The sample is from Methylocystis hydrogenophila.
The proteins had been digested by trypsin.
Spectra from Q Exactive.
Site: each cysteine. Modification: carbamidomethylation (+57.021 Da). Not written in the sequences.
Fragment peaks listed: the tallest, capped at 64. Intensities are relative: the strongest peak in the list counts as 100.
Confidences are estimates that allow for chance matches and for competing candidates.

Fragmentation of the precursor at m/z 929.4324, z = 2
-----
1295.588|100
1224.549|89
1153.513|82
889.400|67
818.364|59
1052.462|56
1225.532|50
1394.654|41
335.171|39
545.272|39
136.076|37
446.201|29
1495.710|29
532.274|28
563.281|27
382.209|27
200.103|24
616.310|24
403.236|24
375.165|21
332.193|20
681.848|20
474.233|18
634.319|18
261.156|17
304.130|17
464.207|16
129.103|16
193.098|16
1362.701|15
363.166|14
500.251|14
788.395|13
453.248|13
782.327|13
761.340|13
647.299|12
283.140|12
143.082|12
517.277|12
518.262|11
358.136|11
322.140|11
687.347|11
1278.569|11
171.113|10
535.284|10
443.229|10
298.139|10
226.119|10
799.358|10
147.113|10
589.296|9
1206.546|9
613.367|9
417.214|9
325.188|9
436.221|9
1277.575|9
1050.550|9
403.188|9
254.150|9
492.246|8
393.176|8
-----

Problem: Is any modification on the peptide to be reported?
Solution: No, none to report.

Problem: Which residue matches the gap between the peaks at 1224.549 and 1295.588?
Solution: The gap amounts to 71.039; the matching residue is alanine (A) at residue mass 71.037.

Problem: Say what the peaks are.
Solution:
y1 147.113
y2 261.156
y3 332.193
y5 532.274
y6 647.299
y7 761.340
y8 818.364
y9 889.400
y10 1052.462
y11 1153.513
y12 1224.549
y13 1295.588
y14 1394.654
y15 1495.710
b2 143.082
b3 200.103
b4 363.166
b6 563.281
b7 634.319
y1-H2O 129.103
y12-H2O 1206.546
y13-H2O 1277.575
y13-NH3 1278.569
b5-H2O 446.201
b6-H2O 545.272
b7-H2O 616.310
b8-H2O 687.347
b9-H2O 788.395
a4 335.171
a6 535.284
int(VA) 171.113
int(GYT-H2O) 304.130
int(GYT) 322.140
int(AGND) 358.136
int(AGYT) 393.176
Imm-Y 136.076

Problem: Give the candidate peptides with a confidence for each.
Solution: AAGYTVAATYAGNDEAANK [confident, 99%]

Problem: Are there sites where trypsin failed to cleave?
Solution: Zero missed sites.